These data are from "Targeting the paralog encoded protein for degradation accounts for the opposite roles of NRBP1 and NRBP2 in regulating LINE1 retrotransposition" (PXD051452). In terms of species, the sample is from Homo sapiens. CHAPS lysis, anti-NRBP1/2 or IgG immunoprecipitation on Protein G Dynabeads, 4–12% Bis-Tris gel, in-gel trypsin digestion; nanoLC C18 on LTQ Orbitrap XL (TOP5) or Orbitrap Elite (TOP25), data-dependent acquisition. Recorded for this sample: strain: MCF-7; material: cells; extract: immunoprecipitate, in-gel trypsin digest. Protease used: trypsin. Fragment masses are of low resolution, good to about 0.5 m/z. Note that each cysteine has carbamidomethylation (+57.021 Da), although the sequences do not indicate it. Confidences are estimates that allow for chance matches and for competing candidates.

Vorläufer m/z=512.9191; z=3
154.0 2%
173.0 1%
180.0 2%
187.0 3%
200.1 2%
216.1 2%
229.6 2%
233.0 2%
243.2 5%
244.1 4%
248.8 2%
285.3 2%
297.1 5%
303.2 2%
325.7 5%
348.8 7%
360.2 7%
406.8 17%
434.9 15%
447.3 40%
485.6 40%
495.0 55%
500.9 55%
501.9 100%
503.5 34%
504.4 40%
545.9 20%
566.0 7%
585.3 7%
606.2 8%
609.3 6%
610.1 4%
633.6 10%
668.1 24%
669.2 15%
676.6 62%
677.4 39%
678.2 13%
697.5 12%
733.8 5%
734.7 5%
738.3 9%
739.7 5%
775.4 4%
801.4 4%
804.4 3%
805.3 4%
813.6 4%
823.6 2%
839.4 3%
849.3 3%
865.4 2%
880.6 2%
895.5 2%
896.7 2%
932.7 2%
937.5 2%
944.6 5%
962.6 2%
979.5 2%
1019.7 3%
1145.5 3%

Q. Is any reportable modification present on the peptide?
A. Yes: oxidation on M7.

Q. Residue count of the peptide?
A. 14 residues long.

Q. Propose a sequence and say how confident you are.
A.
1. ALSKQEM[+15.9949]QSAGSQR (98%)

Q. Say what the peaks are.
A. y4 at 447.3; b10^2+ at 545.9; y11^2+ at 633.6; y12-18^2+ at 668.1; y12^2+ at 676.6; b7 at 804.4; b9 at 1019.7

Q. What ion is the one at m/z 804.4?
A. The signal at m/z 804.4 is annotated b7: the first 7 residues (ALSKQEM), charge 1+.

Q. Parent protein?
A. Heterogeneous nuclear ribonucleoprotein A3 (HNRNPA3, P51991), residues 201 to 214.